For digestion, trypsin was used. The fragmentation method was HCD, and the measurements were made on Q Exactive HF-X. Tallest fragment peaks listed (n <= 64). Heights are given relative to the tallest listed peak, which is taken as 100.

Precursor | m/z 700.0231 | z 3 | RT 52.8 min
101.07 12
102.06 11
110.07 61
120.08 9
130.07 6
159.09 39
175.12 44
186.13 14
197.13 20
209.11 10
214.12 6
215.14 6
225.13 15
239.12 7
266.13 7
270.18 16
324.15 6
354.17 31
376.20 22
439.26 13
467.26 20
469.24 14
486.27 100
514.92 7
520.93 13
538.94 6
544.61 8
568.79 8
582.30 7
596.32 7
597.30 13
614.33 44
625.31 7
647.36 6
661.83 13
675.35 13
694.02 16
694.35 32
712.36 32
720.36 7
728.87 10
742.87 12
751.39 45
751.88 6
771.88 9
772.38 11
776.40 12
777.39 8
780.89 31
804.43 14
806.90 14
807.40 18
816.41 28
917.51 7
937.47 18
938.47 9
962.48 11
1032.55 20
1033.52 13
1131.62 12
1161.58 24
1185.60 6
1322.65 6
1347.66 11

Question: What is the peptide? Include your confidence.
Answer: [Gln->pyro-Glu]-QIEIAHTWAQWHQPVDR
Reliability: 99%

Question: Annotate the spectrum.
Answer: 101.07 -> imm Q, 102.06 -> imm E, 110.07 -> imm H, 159.09 -> imm W, 175.12 -> y1, 197.13 -> a2, 209.11 -> int(AH), 225.13 -> b2, 239.12 -> int(HT), 266.13 -> int(HQ), 324.15 -> int(WH), 354.17 -> b3, 376.20 -> y6^2, 439.26 -> a4, 467.26 -> b4, 469.24 -> y7^2, 486.27 -> y4, 568.79 -> y9^2, 582.30 -> y14^3, 596.32 -> y5-H2O, 597.30 -> y5-NH3, 614.33 -> y5, 625.31 -> y15^3, 647.36 -> a6, 661.83 -> y10^2, 675.35 -> b6, 694.02 -> precursor-H2O^3, 694.35 -> precursor-NH3^3, 712.36 -> y11^2, 742.87 -> b12^2, 751.39 -> y6, 771.88 -> y12-H2O^2, 772.38 -> y12-NH3^2, 776.40 -> b7, 780.89 -> y12^2, 806.90 -> b13^2, 807.40 -> y13-H2O^2, 816.41 -> y13^2, 937.47 -> y7, 962.48 -> b8, 1033.52 -> b9, 1161.58 -> b10, 1322.65 -> y10, 1347.66 -> b11